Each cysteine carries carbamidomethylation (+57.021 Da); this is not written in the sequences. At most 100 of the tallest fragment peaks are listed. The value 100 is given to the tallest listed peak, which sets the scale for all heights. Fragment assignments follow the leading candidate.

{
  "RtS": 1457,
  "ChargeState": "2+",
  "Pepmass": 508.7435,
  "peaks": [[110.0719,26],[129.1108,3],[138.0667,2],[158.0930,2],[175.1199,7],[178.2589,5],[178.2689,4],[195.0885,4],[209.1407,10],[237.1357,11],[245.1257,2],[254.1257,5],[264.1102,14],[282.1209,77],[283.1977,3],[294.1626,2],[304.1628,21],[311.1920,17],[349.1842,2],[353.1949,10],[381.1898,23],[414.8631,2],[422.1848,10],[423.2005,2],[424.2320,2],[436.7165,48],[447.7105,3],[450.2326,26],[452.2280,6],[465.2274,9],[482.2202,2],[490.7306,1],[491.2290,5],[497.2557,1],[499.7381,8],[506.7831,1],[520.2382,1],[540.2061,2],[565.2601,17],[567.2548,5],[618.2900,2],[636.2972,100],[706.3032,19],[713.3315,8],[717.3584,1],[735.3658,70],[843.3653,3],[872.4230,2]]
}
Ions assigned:
110.0719 → Imm-H
158.0930 → y1-NH3
175.1199 → y1
195.0885 → int GH
209.1407 → int HV-CO
237.1357 → int HV
245.1257 → y2-NH3
254.1257 → a3
264.1102 → b3-H2O
282.1209 → b3
349.1842 → y3
353.1949 → a4
381.1898 → b4
423.2005 → int HVAD
424.2320 → a5
436.7165 → y8++
450.2326 → y4
452.2280 → b5
465.2274 → y9++
499.7381 → parent-H2O++
565.2601 → y5
567.2548 → b6
618.2900 → y6-H2O
636.2972 → y6
717.3584 → y7-H2O
735.3658 → y7
872.4230 → y8
Proposed peptide: SGHVADTSSR
Match confidence: near certain, 99%
Modified residues: none; Elemental formula: C39H65N15O17; Calculated monoisotopic mass: 1015.4683 Da; Error: +4.1 ppm; Intensity explained: 81%; Bond coverage: 8 of 9; Protein: Cysteine desulfurase (RHE_PD00222, Q79BF2); Residues: 384-393; Neutral mass: 1015.472 Da; Order not fixed by the main ion series: none

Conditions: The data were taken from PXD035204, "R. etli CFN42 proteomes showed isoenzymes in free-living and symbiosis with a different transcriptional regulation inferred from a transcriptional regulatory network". The material is from Rhizobium etli CFN 42. The sample: strain: CFN42; material: bacteroids from root nodules; setting: symbiosis with Phaseolus vulgaris; time: 18 days post-inoculation. Proteolysis was carried out with trypsin. Precursors were fragmented using HCD; instrument: LTQ.